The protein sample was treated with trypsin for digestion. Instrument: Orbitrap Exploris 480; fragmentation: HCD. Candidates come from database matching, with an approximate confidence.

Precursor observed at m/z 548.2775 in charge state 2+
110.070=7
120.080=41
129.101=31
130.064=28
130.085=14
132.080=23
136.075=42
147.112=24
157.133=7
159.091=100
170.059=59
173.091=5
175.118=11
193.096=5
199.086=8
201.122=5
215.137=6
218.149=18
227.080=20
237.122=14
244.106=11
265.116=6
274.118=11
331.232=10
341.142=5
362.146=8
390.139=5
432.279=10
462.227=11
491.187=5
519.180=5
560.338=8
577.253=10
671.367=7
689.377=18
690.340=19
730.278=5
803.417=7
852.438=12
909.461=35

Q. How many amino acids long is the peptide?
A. Length: 9 residues.

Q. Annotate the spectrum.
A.
* 147.112 = y1 +K
* 218.149 = y2 +A
* 331.232 = y3 +L
* 432.279 = y4 +T
* 560.338 = y5 +Q
* 689.377 = y6 +E
* 852.438 = y7 +Y
* 909.461 = y8 +G
* 244.106 = b2 +WG
* 129.101 = y1-H2O
* 130.085 = y1-NH3
* 201.122 = y2-NH3
* 671.367 = y6-H2O
* 215.137 = int(TL)
* 136.075 = imm Y
* 159.091 = imm W

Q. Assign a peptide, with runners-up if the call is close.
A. WGYEQTLAK [99%]

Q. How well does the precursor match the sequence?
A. The computed m/z is 548.2771; the error is therefore +0.7 ppm.

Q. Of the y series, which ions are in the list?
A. y1, y2, y3, y4, y5, y6, y7 and y8.